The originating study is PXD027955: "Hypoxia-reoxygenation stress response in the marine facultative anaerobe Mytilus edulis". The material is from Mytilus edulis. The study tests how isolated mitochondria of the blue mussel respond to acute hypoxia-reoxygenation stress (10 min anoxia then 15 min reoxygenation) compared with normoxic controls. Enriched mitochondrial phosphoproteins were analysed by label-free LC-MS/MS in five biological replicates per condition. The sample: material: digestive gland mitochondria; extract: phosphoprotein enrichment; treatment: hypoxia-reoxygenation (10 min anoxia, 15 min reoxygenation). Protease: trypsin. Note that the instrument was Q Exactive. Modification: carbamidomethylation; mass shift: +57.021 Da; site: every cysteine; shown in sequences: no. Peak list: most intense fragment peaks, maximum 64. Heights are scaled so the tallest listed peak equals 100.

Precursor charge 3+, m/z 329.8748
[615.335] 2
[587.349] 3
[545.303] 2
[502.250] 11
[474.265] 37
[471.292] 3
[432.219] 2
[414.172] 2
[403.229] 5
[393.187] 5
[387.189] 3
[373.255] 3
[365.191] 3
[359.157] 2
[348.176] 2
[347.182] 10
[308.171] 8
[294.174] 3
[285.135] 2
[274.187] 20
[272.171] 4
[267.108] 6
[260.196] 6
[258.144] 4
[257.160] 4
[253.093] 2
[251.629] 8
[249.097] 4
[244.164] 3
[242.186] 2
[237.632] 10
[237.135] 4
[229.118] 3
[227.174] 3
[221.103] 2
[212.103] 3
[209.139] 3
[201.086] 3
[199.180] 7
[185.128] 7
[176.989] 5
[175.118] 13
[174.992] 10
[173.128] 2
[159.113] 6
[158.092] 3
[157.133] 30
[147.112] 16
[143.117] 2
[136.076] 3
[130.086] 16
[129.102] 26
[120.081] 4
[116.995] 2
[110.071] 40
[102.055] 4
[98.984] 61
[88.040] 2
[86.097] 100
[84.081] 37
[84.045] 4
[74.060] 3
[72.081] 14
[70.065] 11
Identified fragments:
86.097 immonium L/I
110.071 immonium H
84.081 immonium K-NH3
129.102 y1-H2O
147.112 y1
130.086 y1-NH3
72.081 immonium V
502.250 b4
347.182 b3-H2O
251.629 b4²⁺
308.171 b5²⁺
260.196 y2
84.045 immonium Q-NH3
237.135 b2
365.191 b3
209.139 a2
74.060 y1²⁺
615.335 b5
242.186 y2-H2O
Peptide call: HVQHLLLK
How sure: 98%
Modified residues: none | Chemical formula: C46H78N14O10 | Mass error: +0.0 ppm | Explained intensity: 50% | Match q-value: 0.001